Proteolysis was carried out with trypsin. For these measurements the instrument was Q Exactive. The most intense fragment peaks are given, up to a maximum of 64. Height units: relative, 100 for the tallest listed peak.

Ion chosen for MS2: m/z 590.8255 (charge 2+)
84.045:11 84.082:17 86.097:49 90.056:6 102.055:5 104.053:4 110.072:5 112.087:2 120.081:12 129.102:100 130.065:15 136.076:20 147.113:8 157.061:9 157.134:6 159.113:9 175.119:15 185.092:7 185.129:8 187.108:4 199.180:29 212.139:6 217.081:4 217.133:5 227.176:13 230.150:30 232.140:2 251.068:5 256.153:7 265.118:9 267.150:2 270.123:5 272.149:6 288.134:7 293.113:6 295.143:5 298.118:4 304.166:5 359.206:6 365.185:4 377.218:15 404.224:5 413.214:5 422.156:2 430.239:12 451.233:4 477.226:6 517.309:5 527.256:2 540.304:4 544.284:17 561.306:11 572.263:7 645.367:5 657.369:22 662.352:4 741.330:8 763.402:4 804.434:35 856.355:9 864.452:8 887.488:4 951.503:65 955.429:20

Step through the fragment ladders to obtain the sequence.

The neutral mass is 1179.636 Da for the 2+ precursor at m/z 590.8255.

y fragments, read from the C-terminus, starting with one water and one proton (19.018):
y1 175.119: +156.101 = R
y2 232.140: +57.021 = G
y4 430.239: +198.099 = a gap that fits P + T (order open)
y5 544.284: +114.045 = N
y6 657.369: +113.085 = L/I
y7 804.434: +147.065 = F
y8 951.503: +147.069 = F
What remains between the final y ion and the whole peptide (MH+)? 229.14 = a gap that fits K + T (order open)

The b series is read from the N-terminus and starts from a proton (1.007):
b2 230.150: +229.143 = a gap that fits K + T (order open)
b3 377.218: +147.068 = F

Sequence with mass gaps: [gap 229.143]FFLN[gap 198.099]GR. Mass does not tell L from I, so L stands for either.

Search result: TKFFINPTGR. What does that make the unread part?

229.143: TK, 229.143 by calculation
198.099: PT, 198.100 by calculation
Whole peptide: calculated 1179.640 Da, measured 1179.636.

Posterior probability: 99%
Assigned peaks:
- K-NH3 immonium, 84.082
- L/I immonium, 86.097
- R-NH3 immonium, 112.087
- F immonium, 120.081
- y1, 175.119
- b2-H2O, 212.139
- b2, 230.150
- y2, 232.140
- b3-H2O, 359.206
- b3, 377.218
- y4-NH3, 413.214
- y4, 430.239
- y5-NH3, 527.256
- y9²⁺, 540.304
- y5, 544.284
- y6, 657.369
- y7, 804.434
- y8, 951.503